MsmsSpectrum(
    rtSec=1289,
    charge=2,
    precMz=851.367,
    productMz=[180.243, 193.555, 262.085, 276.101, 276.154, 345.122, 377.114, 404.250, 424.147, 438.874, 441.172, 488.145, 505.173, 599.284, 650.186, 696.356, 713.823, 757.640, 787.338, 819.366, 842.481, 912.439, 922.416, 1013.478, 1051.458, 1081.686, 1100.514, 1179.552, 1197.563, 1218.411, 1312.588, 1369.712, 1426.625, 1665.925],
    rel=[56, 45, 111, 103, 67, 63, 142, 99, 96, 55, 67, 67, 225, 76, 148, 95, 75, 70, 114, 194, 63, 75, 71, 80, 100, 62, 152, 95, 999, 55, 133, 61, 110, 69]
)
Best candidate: GAM[+15.9949]NDPSTSEYEKEK (0.99)
Modifications: oxidation on M3 | Monoisotopic mass: 1700.7199 Da | Matched intensity: 75% | Backbone bonds with an ion: 10 of 14 | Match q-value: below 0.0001 | Protein match: Mitochondrial heat shock protein 60-like protein (CTHT_0006080, G0RYB3) | Protein positions: 377-391 | Species: Chaetomium thermophilum | Neutral mass: 1700.719 Da | Residues the ladder does not order: G1-A2, S9-E10, Y11-E12, E14-K15
Matched peaks:
276.154: y2
404.250: y3
696.356: y5
912.439: y7
1013.478: y8
1100.514: y9
1197.563: y10
599.284: y10^2
1312.588: y11
1426.625: y12
713.823: y12^2
787.338: y13^2
276.101: b3
505.173: b5
1179.552: y10-H2O
441.172: b5-CH4SO
488.145: b5-NH3
819.366: p-CH4SO^2
262.085: M[+15.9949]N internal
377.114: M[+15.9949]ND internal

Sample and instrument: The biological material was derived from Thermochaetoides thermophila. Sample details: material: purified mitochondrial complex I. Protein digestion was performed with trypsin. The instrument in this experiment was Orbitrap Fusion Lumos; ions were fragmented by HCD.